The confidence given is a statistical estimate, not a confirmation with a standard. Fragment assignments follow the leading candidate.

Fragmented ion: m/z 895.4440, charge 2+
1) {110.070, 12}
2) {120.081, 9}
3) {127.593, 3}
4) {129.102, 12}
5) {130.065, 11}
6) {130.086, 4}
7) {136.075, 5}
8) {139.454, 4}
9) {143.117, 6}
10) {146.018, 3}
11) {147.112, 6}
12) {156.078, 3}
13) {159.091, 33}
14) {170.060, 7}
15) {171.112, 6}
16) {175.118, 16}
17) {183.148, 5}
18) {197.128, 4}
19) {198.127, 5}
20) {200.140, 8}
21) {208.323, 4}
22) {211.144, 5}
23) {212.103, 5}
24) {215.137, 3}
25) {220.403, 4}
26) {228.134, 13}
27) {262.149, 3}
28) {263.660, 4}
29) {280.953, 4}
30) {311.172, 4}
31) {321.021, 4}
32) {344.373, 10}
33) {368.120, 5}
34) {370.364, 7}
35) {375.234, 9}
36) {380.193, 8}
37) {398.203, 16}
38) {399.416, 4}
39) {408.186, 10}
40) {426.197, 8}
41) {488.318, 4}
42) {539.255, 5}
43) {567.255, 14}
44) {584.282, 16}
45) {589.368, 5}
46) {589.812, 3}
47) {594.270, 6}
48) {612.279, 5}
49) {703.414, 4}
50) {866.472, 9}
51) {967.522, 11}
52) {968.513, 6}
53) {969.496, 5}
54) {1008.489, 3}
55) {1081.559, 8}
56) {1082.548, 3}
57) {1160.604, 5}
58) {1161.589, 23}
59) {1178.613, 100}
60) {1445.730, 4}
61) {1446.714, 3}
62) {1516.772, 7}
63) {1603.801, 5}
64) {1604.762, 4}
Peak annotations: y(10) = 1178.613, imm. W = 159.091, y(10)-17 = 1161.589, y(1) = 175.118, a(6) = 584.282, y(8) = 967.522, y(3) = 375.234, y(7) = 866.472, y(9) = 1081.559, y(14) = 1516.772, b(6)-18 = 594.270, int GL = 171.112, int GL-28 = 143.117, b(6) = 612.279, imm. Y = 136.075, y(10)-18 = 1160.604, int PN = 212.103, y(5) = 589.368, int LP-28 = 183.148, int LP = 211.144, y(15) = 1603.801, y(13) = 1445.730, y(6) = 703.414, y(4) = 488.318, int TI-18 = 197.128, y(10)^2 = 589.812, y(2) = 262.149, int TI = 215.137
Suggested sequence: WSAD[-18.0106]GLPNTYNTIISR, 85%
Mods: dehydration on D4 | Formula: C80H120N22O25 | Error: -3.4 ppm | Matched intensity: 57% | Protein match: DNA polymerase (2, P03680) | Location: 81-96 | Order not shown by the fragments: D4-L6

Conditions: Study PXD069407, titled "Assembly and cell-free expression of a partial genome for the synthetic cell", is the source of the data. Digestion protease: trypsin. Run on Q Exactive.